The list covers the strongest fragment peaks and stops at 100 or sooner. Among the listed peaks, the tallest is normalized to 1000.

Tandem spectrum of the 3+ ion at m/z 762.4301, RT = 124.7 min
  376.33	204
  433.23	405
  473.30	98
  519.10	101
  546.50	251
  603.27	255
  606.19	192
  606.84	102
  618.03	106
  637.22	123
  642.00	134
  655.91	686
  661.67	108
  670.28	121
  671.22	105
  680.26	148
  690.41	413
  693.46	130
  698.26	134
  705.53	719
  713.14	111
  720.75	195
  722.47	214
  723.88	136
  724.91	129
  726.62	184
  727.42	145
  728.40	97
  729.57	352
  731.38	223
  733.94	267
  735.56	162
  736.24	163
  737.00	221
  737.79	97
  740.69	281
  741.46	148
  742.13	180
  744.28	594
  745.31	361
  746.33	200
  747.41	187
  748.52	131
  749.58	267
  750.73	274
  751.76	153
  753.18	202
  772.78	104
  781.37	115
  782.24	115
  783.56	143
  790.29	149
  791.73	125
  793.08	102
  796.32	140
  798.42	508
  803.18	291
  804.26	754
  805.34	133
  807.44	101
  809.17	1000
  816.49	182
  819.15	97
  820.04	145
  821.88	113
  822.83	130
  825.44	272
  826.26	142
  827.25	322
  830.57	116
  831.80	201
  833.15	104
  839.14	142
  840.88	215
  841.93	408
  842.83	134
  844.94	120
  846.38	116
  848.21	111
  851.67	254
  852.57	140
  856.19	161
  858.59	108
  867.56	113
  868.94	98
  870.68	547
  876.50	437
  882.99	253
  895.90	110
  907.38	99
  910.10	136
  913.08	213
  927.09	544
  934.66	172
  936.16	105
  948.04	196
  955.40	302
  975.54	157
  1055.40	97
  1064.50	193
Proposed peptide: [TMT6plex]-RGFEFTLMVVGESGLGK[TMT6plex] (prob. 0.99)
PTMs: a TMT 6/10/11-plex tag on the N-terminus and a TMT 6/10/11-plex tag on K17; Calculated mass: 2284.2655 Da; Mass error: +1.3 ppm; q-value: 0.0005; Taxon: Homo sapiens; Measured neutral mass: 2284.268 Da
Fragment annotation: {"y1": 376.33, "y2": 433.23, "y3": 546.50, "y4 or y10++": 603.27, "b9++": 655.91, "y5": 690.41, "b10++": 705.53, "b11++": 733.94, "b12++": 798.42, "b13++": 841.93, "b14++": 870.68, "y7": 876.50, "b15++": 927.09, "b16++": 955.40, "y8": 975.54}

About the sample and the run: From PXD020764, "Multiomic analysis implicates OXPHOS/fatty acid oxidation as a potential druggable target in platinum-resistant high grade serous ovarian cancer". The specimen is from Homo sapiens. Digestion of the proteins employed trypsin. MS/MS on Orbitrap Fusion, fragmentation by CID. Fragment m/z values are accurate only to about 0.5.